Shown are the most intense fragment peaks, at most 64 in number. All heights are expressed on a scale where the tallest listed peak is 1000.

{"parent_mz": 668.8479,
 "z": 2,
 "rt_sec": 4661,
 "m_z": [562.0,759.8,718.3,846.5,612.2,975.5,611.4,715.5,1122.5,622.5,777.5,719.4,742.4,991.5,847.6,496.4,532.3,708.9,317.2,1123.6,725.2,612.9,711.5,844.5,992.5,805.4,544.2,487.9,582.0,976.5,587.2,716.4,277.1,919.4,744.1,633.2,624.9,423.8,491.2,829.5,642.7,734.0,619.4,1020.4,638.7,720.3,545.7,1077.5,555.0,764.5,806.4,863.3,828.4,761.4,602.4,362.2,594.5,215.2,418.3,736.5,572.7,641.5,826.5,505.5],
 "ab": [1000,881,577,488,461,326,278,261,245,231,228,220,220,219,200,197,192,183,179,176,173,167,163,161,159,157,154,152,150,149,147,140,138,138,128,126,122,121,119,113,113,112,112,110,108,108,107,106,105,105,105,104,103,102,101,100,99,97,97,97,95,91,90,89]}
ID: DVFEKWNTGKL, secure, 99%
Precursor mass error: -0.8 ppm
Bond coverage: 9 of 10
Protein match: 6-phosphogluconate dehydrogenase, decarboxylating (SPBC660.16, P78812)
Protein's organism: Schizosaccharomyces pombe
Observed mass: 1335.681 Da
Annotation: 562.0 y9++, 718.3 y6+, 846.5 y7+, 975.5 y8+, 611.4 y10++, 1122.5 y9+, 719.4 y6+ isotope, 847.6 y7+ isotope, 532.3 y5+, 317.2 y3+, 1123.6 y9+ isotope, 805.4 b6+, 976.5 y8+ isotope, 919.4 b7+, 423.8 y7++, 491.2 b4+, 829.5 y7-NH3+, 619.4 b5+, 1020.4 b8+, 1077.5 b9+, 806.4 b6+ isotope, 362.2 b3+, 215.2 b2+, 418.3 y4+

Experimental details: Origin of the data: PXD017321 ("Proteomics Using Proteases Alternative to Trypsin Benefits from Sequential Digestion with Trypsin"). In terms of species, the sample is from Schizosaccharomyces pombe OY26. Sample conditions: strain: oy26; material: whole cell lysate; extract: in-gel digest with AspN. Proteolysis was carried out with Asp-N. Mass spectrometer LTQ Orbitrap Elite, fragmentation CID. Fragments were measured at unit resolution, so match them within 0.5 m/z.